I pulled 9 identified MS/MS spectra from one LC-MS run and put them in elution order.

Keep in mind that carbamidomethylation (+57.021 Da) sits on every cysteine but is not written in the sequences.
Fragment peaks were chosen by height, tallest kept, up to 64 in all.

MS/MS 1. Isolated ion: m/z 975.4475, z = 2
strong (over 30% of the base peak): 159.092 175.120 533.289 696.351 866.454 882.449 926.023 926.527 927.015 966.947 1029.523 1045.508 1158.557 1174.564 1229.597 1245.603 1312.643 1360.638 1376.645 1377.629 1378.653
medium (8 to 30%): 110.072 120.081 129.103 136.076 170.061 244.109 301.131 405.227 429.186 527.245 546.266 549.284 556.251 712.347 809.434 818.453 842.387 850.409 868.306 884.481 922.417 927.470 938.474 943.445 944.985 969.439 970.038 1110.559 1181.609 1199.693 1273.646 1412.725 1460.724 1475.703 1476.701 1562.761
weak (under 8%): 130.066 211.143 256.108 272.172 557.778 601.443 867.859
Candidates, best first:
- WGGSSVM[Oxidation]AEYGLYGAMVR (very strong, 99%)
Explained intensity: 50% | Taxon: Homo sapiens | Stretches of unproven order: W1-G2, G14-A15, M16-V17
Annotated peaks: 136.076: immonium Y; 159.092: immonium W; 175.120: y(1)+; 244.109: b(2)+; 301.131: b(3)+; 405.227: y(3)+; 533.289: y(5)+; 556.251: b(6)-H2O+; 696.351: y(6)+; 809.434: y(7)+; 866.454: y(8)+; 943.445: p-CH4SO++; 966.947: p-NH3++; 1029.523: y(9)+; 1158.557: y(10)+; 1229.597: y(11)+; 1312.643: y(12)-CH4SO+; 1376.645: y(12)+; 1475.703: y(13)+; 1476.701: y(13)+ isotope; 1562.761: y(14)+

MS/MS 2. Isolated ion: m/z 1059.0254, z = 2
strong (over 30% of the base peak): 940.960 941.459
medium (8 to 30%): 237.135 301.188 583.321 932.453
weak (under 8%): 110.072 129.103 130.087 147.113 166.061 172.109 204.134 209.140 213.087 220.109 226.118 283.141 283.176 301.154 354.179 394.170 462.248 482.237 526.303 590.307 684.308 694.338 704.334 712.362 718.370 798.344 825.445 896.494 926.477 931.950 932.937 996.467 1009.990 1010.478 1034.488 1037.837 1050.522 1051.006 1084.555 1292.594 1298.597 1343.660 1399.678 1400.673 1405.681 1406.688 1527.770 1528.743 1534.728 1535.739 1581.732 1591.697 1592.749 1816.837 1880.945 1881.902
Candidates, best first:
- VHPGAGAQGGSNSTALEGPQPGK (very strong, 99%)
Explained intensity: 85% | Taxon: Homo sapiens | Stretches of unproven order: V1-H2, P3-A5, G6-A7, G9-N12, S13-T14, P19-Q20
Annotated peaks: 110.072: immonium H; 129.103: y(1)-H2O+; 130.087: y(1)-NH3+; 147.113: y(1)+; 204.134: y(2)+; 209.140: a(2)+; 226.118: int(PQ); 237.135: b(2)+; 283.141: int(GPQ); 283.176: y(3)-H2O+; 301.188: y(3)+; 354.179: int(PGAGA); 462.248: b(5)+; 482.237: int(PGAGAQ); 526.303: y(5)+; 583.321: y(6)+; 590.307: b(7)+; 694.338: b(16)-H2O++; 712.362: y(7)+; 718.370: b(8)+; 825.445: y(8)+; 896.494: y(9)+; 931.950: y(21)-H2O++; 932.453: y(21)-NH3++; 940.960: y(21)++; 941.459: y(21)++ isotope; 1050.522: p-NH3++; 1084.555: y(11)+; 1292.594: b(15)+; 1399.678: y(15)+; 1400.673: y(15)+ isotope; 1405.681: b(16)+; 1406.688: b(16)+ isotope; 1527.770: y(16)+; 1534.728: b(17)+; 1535.739: b(17)+ isotope; 1581.732: y(17)-NH3+; 1816.837: b(20)+; 1880.945: y(21)+

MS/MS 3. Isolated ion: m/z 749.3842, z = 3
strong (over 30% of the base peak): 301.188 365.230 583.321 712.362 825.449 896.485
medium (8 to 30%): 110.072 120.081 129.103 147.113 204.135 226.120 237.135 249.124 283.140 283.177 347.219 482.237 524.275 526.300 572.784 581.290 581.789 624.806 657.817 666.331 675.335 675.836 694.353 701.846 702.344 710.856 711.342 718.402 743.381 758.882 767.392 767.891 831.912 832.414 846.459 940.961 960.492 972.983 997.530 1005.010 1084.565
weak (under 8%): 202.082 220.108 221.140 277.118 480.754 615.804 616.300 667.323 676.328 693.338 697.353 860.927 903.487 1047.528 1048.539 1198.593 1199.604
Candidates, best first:
- KVHPGAGAQGGSNSTALEGPQPGK with an M+1 precursor (strong, 90%)
Explained intensity: 87% | Taxon: Homo sapiens | Stretches of unproven order: K1-H3, P4-A8, P20-Q21
Annotated peaks: 110.072: immonium H; 129.103: y(1)-H2O+; 147.113: y(1)+; 202.082: int(SN); 204.135: y(2)+; 226.120: int(PQ); 237.135: int(VH); 283.140: int(GPQ); 283.177: y(3)-H2O+; 301.188: y(3)+; 347.219: b(3)-H2O+; 365.230: b(3)+; 480.754: b(11)++; 482.237: int(PGAGAQ); 524.275: b(12)++; 526.300: y(5)+; 572.784: b(13)-NH3++; 581.290: b(13)++; 581.789: b(13)++ isotope; 583.321: y(6)+; 615.804: b(14)-H2O++; 616.300: b(14)-NH3++; 624.806: b(14)++; 666.331: b(15)-H2O++; 675.335: b(15)++; 675.836: b(15)++ isotope; 694.353: y(7)-H2O+; 701.846: b(16)-H2O++; 702.344: b(16)-NH3++; 710.856: b(16)++; 712.362: y(7)+; 718.402: b(8)+; 743.381: p-NH3+++; 758.882: b(17)-NH3++; 767.392: b(17)++; 767.891: b(17)++ isotope; 825.449: y(8)+; 831.912: b(18)++; 832.414: b(18)++ isotope; 846.459: b(9)+; 896.485: y(9)+; 903.487: b(10)+; 940.961: y(21)++; 960.492: b(11)+; 972.983: b(21)++; 997.530: y(10)+; 1047.528: b(12)+; 1048.539: b(12)+ isotope; 1084.565: y(11)+; 1198.593: y(12)+; 1199.604: y(12)+ isotope

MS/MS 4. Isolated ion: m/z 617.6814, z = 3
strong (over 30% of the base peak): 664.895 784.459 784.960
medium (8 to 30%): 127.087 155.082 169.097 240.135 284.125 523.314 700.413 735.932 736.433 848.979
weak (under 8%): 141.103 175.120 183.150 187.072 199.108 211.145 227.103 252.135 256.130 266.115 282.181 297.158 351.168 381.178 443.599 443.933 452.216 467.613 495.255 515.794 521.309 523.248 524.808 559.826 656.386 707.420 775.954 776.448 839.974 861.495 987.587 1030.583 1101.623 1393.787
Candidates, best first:
- GPEPAAPLAPSRPPPALGR (strong, 90%)
Explained intensity: 93% | Taxon: Homo sapiens | Stretches of unproven order: G1-P2, P7-L8, A9-R12, P13-G18
Annotated peaks: 127.087: a(2)+; 141.103: int(PA-CO); 155.082: b(2)+; 169.097: int(PA); 175.120: y(1)+; 183.150: int(PL-CO); 199.108: int(PE-CO); 211.145: int(PL); 227.103: int(PE); 240.135: int(PAA); 256.130: a(3)+; 266.115: b(3)-H2O+; 282.181: int(APL); 284.125: b(3)+; 381.178: b(4)+; 452.216: b(5)+; 495.255: a(6)+; 515.794: y(10)-NH3++; 521.309: int(PAAPLA); 523.248: b(6)+; 559.826: y(11)++; 656.386: y(13)-NH3++; 664.895: y(13)++; 700.413: y(14)++; 707.420: y(7)+; 735.932: y(15)++; 736.433: y(15)++ isotope; 784.459: y(16)++; 784.960: y(16)++ isotope; 839.974: y(17)-H2O++; 848.979: y(17)++; 1030.583: y(10)-NH3+; 1101.623: y(11)-NH3+

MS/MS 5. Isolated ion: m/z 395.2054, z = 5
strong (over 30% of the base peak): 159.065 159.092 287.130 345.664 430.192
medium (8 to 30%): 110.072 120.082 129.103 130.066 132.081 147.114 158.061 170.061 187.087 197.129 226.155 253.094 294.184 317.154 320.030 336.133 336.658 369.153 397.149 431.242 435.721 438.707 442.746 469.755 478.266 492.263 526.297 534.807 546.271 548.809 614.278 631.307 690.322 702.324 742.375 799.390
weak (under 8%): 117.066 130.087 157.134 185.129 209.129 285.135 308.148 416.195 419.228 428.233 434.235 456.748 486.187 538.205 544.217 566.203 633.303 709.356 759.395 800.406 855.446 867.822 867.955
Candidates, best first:
- KPGSEDKLAGLWGSDHFK (very strong, 99%)
Explained intensity: 57% | Taxon: Homo sapiens | Stretches of unproven order: K1-P2, G3-D6, A9-G10
Annotated peaks: 110.072: immonium H; 120.082: immonium F; 129.103: y(1)-H2O+; 130.087: y(1)-NH3+; 147.114: y(1)+; 157.134: int(LA-CO); 159.092: immonium W; 185.129: int(LA); 209.129: b(2)-NH3+; 226.155: b(2)+; 253.094: int(DH); 285.135: int(HF); 294.184: y(2)+; 308.148: y(5)-H2O++; 317.154: y(5)++; 336.658: y(6)-H2O++; 345.664: y(6)++; 397.149: int(GSDH); 419.228: b(8)-H2O++; 428.233: b(8)++; 430.192: y(7)-NH3++; 431.242: y(3)+; 438.707: y(7)++; 486.187: int(PGSED); 492.263: b(10)++; 546.271: y(4)+; 548.809: b(11)++; 614.278: b(6)+; 633.303: y(5)+; 690.322: y(6)+; 742.375: b(7)+; 855.446: b(8)+

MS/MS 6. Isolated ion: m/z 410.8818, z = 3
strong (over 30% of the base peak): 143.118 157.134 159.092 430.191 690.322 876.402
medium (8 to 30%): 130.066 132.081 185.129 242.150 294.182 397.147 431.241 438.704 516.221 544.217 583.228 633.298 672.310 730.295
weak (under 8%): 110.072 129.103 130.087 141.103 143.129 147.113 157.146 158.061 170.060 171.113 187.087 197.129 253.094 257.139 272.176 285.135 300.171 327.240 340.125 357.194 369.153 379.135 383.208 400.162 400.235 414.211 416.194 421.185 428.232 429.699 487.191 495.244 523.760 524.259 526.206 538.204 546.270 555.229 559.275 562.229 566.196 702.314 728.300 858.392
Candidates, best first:
- LAGLWGSDHFK (very strong, 99%)
Explained intensity: 81% | Taxon: Homo sapiens | Stretches of unproven order: none
Annotated peaks: 110.072: immonium H; 129.103: y(1)-H2O+; 130.087: y(1)-NH3+; 143.118: int(GL-CO); 147.113: y(1)+; 157.134: a(2)+; 159.092: immonium W; 171.113: int(GL); 185.129: b(2)+; 242.150: b(3)+; 253.094: int(DH); 257.139: int(HF-CO); 272.176: int(LW-CO); 285.135: int(HF); 294.182: y(2)+; 300.171: int(LW); 340.125: int(SDH); 357.194: int(GLW); 397.147: int(GSDH); 400.162: int(DHF); 414.211: y(3)-NH3+; 428.232: int(AGLW); 429.699: y(7)-H2O++; 430.191: y(7)-NH3++; 431.241: y(3)+; 438.704: y(7)++; 487.191: int(SDHF); 495.244: y(8)++; 523.760: y(9)++; 524.259: y(9)++ isotope; 546.270: y(4)+; 559.275: y(10)++; 633.298: y(5)+; 672.310: y(6)-H2O+; 690.322: y(6)+; 858.392: y(7)-H2O+; 876.402: y(7)+

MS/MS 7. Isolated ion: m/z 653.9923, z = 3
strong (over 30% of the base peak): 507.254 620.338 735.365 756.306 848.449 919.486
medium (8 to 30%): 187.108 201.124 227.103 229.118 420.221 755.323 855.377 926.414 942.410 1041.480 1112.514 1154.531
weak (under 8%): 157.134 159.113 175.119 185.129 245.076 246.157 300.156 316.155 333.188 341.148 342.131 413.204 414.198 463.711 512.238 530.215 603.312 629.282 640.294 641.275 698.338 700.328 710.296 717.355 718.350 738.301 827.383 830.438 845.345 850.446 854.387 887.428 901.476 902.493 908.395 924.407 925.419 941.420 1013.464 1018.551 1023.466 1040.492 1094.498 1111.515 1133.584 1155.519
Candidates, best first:
- VSPEN[Deamidated]GLEDVAIDLSSSAR (very strong, 99%)
Explained intensity: 77% | Taxon: Homo sapiens | Stretches of unproven order: V1-S2, P3-E4, N5-L7
Annotated peaks: 157.134: int(AI-CO); 159.113: a(2)+; 175.119: y(1)+; 185.129: int(AI); 187.108: b(2)+; 201.124: int(LS); 227.103: int(PE); 229.118: int(ID); 245.076: int(EN[Deamidated]); 246.157: y(2)+; 300.156: int(GLE); 333.188: y(3)+; 342.131: int(PEN[Deamidated]); 413.204: b(4)+; 420.221: y(4)+; 507.254: y(5)+; 512.238: int(PEN[Deamidated]GL); 603.312: y(6)-NH3+; 620.338: y(6)+; 641.275: int(PEN[Deamidated]GLE); 698.338: b(7)+; 717.355: y(7)-H2O+; 735.365: y(7)+; 827.383: b(8)+; 830.438: y(8)-H2O+; 848.449: y(8)+; 887.428: y(17)++; 901.476: y(9)-H2O+; 919.486: y(9)+; 942.410: b(9)+; 1018.551: y(10)+; 1023.466: b(10)-H2O+; 1041.480: b(10)+; 1094.498: b(11)-H2O+; 1112.514: b(11)+; 1133.584: y(11)+

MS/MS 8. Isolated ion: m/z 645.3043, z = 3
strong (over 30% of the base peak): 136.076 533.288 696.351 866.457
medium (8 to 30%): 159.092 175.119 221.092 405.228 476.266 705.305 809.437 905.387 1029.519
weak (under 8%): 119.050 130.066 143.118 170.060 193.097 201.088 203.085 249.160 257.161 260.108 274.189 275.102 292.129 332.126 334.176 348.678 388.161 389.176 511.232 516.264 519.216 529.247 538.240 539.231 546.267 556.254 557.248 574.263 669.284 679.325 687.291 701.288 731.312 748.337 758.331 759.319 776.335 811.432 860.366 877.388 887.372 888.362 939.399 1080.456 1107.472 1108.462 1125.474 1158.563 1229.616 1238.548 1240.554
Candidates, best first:
- WGGSSVMAEYGLYGAMVR (very strong, 99%)
Explained intensity: 90% | Taxon: Homo sapiens | Stretches of unproven order: W1-S4, S5-V6
Annotated peaks: 136.076: immonium Y; 159.092: immonium W; 175.119: y(1)+; 193.097: int(YG-CO); 201.088: int(AE); 203.085: int(MA); 221.092: int(YG); 257.161: y(2)-NH3+; 260.108: int(GAM); 274.189: y(2)+; 292.129: int(YGA); 332.126: int(MAE); 334.176: int(YGL); 348.678: y(6)++; 388.161: b(4)+; 405.228: y(3)+; 476.266: y(4)+; 516.264: y(5)-NH3+; 533.288: y(5)+; 546.267: a(6)+; 556.254: b(6)-H2O+; 574.263: b(6)+; 679.325: y(6)-NH3+; 687.291: b(7)-H2O+; 696.351: y(6)+; 705.305: b(7)+; 758.331: b(8)-H2O+; 776.335: b(8)+; 809.437: y(7)+; 866.457: y(8)+; 877.388: a(9)+; 887.372: b(9)-H2O+; 905.387: b(9)+; 1029.519: y(9)+; 1107.472: b(11)-H2O+; 1125.474: b(11)+; 1158.563: y(10)+; 1229.616: y(11)+; 1238.548: b(12)+

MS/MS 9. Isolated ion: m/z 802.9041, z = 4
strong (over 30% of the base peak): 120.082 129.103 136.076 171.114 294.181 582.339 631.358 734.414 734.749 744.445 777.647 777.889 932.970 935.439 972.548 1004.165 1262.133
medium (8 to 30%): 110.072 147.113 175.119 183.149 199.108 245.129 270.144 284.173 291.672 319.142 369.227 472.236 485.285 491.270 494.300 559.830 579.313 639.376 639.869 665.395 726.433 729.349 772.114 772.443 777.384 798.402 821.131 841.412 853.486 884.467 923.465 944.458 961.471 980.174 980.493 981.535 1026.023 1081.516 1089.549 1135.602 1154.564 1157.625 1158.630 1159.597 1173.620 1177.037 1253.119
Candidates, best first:
- TPAGNFVTLEEGKGDLEEYGQDLLHTVFK with an M+1 precursor (strong, 90%)
Explained intensity: 40% | Taxon: Homo sapiens | Stretches of unproven order: T1-P2, G4-E10, E11-E18, G20-Q21, D22-L23, T26-V27
Annotated peaks: 110.072: immonium H; 120.082: immonium F; 129.103: y(1)-H2O+; 136.076: immonium Y; 147.113: y(1)+; 171.114: a(2)+; 199.108: b(2)+; 270.144: b(3)+; 294.181: y(2)+; 319.142: int(GNF); 494.300: y(4)+; 579.313: y(10)++; 631.358: y(5)+; 726.433: y(6)-H2O+; 744.445: y(6)+; 798.402: p-NH3++++; 884.467: b(9)-NH3+; 923.465: y(16)-H2O++; 935.439: b(18)-H2O++; 944.458: b(18)++; 972.548: y(8)+; 1089.549: y(19)++; 1157.625: y(10)+; 1158.630: y(10)+ isotope

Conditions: Organism(s): Homo sapiens. Protease for the digest: trypsin. Fragmentation: HCD.